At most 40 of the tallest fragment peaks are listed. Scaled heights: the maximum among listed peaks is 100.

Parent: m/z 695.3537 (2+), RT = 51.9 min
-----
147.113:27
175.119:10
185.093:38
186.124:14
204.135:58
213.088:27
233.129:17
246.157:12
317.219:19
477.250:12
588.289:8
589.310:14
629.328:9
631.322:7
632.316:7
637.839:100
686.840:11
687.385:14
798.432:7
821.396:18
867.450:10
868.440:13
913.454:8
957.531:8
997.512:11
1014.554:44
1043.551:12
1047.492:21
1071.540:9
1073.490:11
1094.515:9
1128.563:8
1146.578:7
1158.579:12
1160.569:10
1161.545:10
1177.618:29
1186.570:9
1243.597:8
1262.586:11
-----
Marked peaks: 147.113 is y1, 185.093 is a2, 186.124 is y2-H2O, 204.135 is y2, 213.088 is b2, 317.219 is y3, 477.250 is y4, 588.289 is int(PYGNR), 589.310 is y10²⁺, 629.328 is y11-NH3²⁺, 637.839 is y11²⁺, 686.840 is prec-NH3²⁺, 687.385 is y6, 913.454 is b8, 957.531 is y8, 1014.554 is y9, 1073.490 is b9, 1158.579 is a10, 1177.618 is y10, 1186.570 is b10, 1243.597 is b11
Shortlist:
- DPYGNRPLC[+57.0215]LGK: 99%
Molecular formula: C60H96N18O18S
Explained intensity: 70%
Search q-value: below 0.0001
Precursor neutral mass: 1388.693 Da
Residues whose order the peaks leave open: N5-R6, P7-L8

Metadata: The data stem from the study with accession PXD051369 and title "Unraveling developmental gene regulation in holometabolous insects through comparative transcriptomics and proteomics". Derived from Bombyx mori. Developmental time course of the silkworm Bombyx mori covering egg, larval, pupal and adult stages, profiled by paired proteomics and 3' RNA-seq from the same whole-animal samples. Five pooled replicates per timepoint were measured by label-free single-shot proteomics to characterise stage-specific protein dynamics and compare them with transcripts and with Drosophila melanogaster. Sample conditions: material: whole animal; time: pupa, day 3 post-pupation; stage: pupa. Digest: trypsin. Mass spectrometer Orbitrap Exploris 480, fragmentation HCD.